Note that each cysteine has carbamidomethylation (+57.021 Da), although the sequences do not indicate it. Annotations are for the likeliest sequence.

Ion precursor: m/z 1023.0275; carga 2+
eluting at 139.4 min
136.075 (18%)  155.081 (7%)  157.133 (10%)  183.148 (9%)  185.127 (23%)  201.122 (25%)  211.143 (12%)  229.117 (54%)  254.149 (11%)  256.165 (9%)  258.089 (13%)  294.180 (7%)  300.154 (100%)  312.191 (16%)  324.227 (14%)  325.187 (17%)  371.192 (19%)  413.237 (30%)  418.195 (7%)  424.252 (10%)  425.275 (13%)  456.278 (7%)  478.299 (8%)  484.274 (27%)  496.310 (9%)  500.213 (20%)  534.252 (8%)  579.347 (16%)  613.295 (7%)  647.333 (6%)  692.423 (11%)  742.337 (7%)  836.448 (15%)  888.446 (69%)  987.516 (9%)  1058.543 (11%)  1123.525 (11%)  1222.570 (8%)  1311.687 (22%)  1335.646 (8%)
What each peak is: y12 = 1311.69 | b2 +DL = 229.12 | b3 +A = 300.15 | b4 +L = 413.24 | b5 +A = 484.27 | b6 +Y = 647.33 | b9 +SPG = 888.45 | b10 +V = 987.52 | b11 +A = 1058.54 | a2 = 201.12 | a5 = 456.28 | int(PG) = 155.08 | int(LA-CO) = 157.13 | int(LA) = 185.13 | int(PGV) = 254.15 | int(ALA) = 256.17 | int(PC) = 258.09 | int(PGVA) = 325.19 | int(PGVAV) = 424.25 | int(PCLE) = 500.21 | int(PCLEI) = 613.30 | int(PCLEIE) = 742.34 | immonium Y = 136.08
Suggested sequence: DLALAYSPGVAVPCLEIEK
Confidence: confident
Also possible: none in contention
Modifications: only the fixed ones
Elemental formula: C92H149N21O29S
Calculated mass: 2044.0551 Da
Precursor error: -7.2 ppm
Matched intensity: 73%
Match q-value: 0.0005
Order taken from the database: D1-L2, P8-G9, V12-K19
Likely also present: TPILATILVGDDPASATYVK/2 at m/z 1023.06, with b3 = 312.19 | b4 = 425.28 | b5 = 496.31 | y8 = 836.45 | y11 = 1123.53

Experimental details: The digesting enzyme was trypsin. Spectra were recorded on Q Exactive using HCD fragmentation.